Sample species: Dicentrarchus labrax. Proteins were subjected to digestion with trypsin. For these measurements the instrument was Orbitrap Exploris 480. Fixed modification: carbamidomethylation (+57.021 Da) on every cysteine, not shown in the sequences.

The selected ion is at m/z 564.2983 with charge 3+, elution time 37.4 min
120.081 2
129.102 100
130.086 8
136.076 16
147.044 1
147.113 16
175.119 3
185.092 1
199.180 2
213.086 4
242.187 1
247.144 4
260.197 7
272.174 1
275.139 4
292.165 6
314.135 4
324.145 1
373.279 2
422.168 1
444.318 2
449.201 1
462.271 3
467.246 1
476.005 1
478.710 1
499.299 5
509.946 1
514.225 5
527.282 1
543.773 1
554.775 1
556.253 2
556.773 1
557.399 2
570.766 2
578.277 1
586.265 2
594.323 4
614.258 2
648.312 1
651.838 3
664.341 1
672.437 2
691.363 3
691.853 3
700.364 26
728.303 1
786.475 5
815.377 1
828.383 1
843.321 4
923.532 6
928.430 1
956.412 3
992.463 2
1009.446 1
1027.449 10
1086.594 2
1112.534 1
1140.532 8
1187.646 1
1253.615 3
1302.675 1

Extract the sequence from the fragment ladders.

The uncharged mass of the precursor at m/z 564.2983 (3+) is 1689.873 Da.

The y series is read from the C-terminus and starts from water plus a proton (19.018):
y1 147.113: +128.095 = K
y2 260.197: +113.084 = L/I
y3 373.279: +113.082 = L/I
y4 444.318: +71.039 = A
y5 557.399: +113.081 = L/I
y6 672.437: +115.038 = D
y7 786.475: +114.038 = N
y8 923.532: +137.057 = H
y9 1086.594: +163.062 = Y
y10 1187.646: +101.052 = T
y11 1302.675: +115.029 = D
Delta mass, final y ion to intact peptide (MH+): 388.21 = a stretch of undetermined residues

The steps fix (388.21 Da)DTYHNDLALLK, where a mass stands for residues that they leave open. L is written for L/I.

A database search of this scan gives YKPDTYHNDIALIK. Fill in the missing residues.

YKP accounts for the 388.21 gap (calc. 388.211).
Its calculated mass is 1689.873 Da, and the precursor gives 1689.873.

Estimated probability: 99%
Labelled peaks:
129.102	y1-H2O
130.086	y1-NH3
136.076	imm. Y
147.113	y1
242.187	y2-H2O
260.197	y2
275.139	b2-NH3
292.165	b2
314.135	int PDT
373.279	y3
444.318	y4
462.271	y8++
467.246	y12+++
509.946	y13+++
557.399	y5
594.323	y10++
614.258	int PDTYH
651.838	y11++
672.437	y6
691.363	y12-H2O++
691.853	y12-NH3++
700.364	y12++
728.303	int PDTYHN
786.475	y7
923.532	y8
1086.594	y9
1187.646	y10
1302.675	y11